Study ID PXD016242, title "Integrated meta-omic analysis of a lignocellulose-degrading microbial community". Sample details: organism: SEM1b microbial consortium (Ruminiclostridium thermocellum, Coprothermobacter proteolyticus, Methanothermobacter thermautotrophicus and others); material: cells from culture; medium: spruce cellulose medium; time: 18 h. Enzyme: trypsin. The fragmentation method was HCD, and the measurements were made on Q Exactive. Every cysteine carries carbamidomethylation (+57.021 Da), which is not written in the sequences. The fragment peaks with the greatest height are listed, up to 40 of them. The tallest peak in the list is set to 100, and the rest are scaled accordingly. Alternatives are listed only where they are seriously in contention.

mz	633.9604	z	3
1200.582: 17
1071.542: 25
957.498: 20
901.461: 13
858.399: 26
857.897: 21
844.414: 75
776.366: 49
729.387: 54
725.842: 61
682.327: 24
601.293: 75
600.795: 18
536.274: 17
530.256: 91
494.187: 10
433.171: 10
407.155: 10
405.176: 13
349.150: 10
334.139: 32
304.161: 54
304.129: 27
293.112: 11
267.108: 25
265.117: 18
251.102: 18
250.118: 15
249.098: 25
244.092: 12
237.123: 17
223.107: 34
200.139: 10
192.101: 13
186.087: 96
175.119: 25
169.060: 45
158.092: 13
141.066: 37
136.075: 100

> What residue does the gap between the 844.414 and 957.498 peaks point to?
The interval measures 113.084 and matches leucine or isoleucine (L/I), residue mass 113.084.

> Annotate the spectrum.
175.119 is y1 +R, 304.161 is y2 +E, 530.256 is y4 +PE, 601.293 is y5 +A, 729.387 is y6 +K, 844.414 is y7 +D, 957.498 is y8 +I, 1071.542 is y9 +N, 536.274 is y9 2+, 1200.582 is y10 +E, 600.795 is y10 2+, 682.327 is y11 2+ +Y, 725.842 is y12 2+ +S, 776.366 is y13 2+ +T, 857.897 is y14 2+ +Y, 186.087 is b2 +AN, 349.150 is b3 +Y, 169.060 is b2-NH3, 433.171 is b4-NH3, 158.092 is a2, 200.139 is int(KA), 223.107 is int(SY-CO), 237.123 is int(YT-CO), 244.092 is int(EN), 251.102 is int(SY), 265.117 is int(YT), 293.112 is int(YE), 407.155 is int(YEN), 494.187 is int(SYEN), 136.075 is immonium Y, 858.399 is y14 2+ iso1

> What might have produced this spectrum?
ANYTSYENIDKAPEER (secure, 99%)

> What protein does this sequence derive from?
Elongation factor Tu (tuf, A3DJ00, Acetivibrio thermocellus), residues 42 to 57.